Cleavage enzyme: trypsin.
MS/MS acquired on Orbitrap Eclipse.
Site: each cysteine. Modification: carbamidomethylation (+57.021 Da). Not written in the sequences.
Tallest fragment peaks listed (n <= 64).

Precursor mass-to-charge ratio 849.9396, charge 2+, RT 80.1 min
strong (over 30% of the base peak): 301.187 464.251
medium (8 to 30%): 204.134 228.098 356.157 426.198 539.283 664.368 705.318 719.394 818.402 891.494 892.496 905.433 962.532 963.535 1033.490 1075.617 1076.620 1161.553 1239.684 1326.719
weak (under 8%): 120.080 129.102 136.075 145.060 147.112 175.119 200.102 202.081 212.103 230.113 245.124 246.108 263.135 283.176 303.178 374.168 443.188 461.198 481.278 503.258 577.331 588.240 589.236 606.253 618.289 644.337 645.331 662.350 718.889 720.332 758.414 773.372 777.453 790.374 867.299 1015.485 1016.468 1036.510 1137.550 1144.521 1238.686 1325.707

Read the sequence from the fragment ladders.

Since the precursor at m/z 849.9396 has charge 2+, its neutral mass is 1697.865 Da.

Series: y; read from: C-terminus; start: water plus a proton (19.018):
y1 147.112: +128.094 = K
y2 204.134: +57.022 = G
y3 301.187: +97.053 = P
y4 464.251: +163.064 = Y
y5 577.331: +113.080 = L/I
y6 664.368: +87.037 = S
y7 777.453: +113.085 = L/I
y8 891.494: +114.041 = N
y9 962.532: +71.038 = A
y10 1075.617: +113.085 = L/I
y11 1238.686: +163.069 = Y
y12 1325.707: +87.021 = S
What remains between the final y ion and the whole peptide (MH+)? 373.16 = an unread stretch

Start at 1.007 (a proton) and follow the b series from the N-terminus:
b2 145.060: +144.053 = a mass that would fit G + S
b3 246.108: +101.048 = T
b4 374.168: +128.060 = Q
b5 461.198: +87.030 = S

Sequence with mass gaps: [144.053 Da]TQSYLANLSLYPGK. Leu and Ile weigh the same, so both are written L.

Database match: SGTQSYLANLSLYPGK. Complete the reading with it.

144.053 = SG (calculated 144.053)
Calculated mass 1697.862 Da; observed 1697.865 Da.

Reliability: 99%
Peak assignments: 129.102 [y1-H2O] | 136.075 [imm Y] | 145.060 [b2] | 147.112 [y1] | 204.134 [y2] | 212.103 [internal TQ-H2O] | 228.098 [b3-H2O] | 230.113 [internal TQ] | 246.108 [b3] | 283.176 [y3-H2O] | 301.187 [y3] | 356.157 [b4-H2O] | 374.168 [b4] | 443.188 [b5-H2O] | 461.198 [b5] | 464.251 [y4] | 577.331 [y5] | 606.253 [b6-H2O] | 664.368 [y6] | 777.453 [y7] | 790.374 [b8-H2O] | 891.494 [y8] | 892.496 [y8 M+1] | 962.532 [y9] | 963.535 [y9 M+1] | 1075.617 [y10] | 1238.686 [y11] | 1325.707 [y12]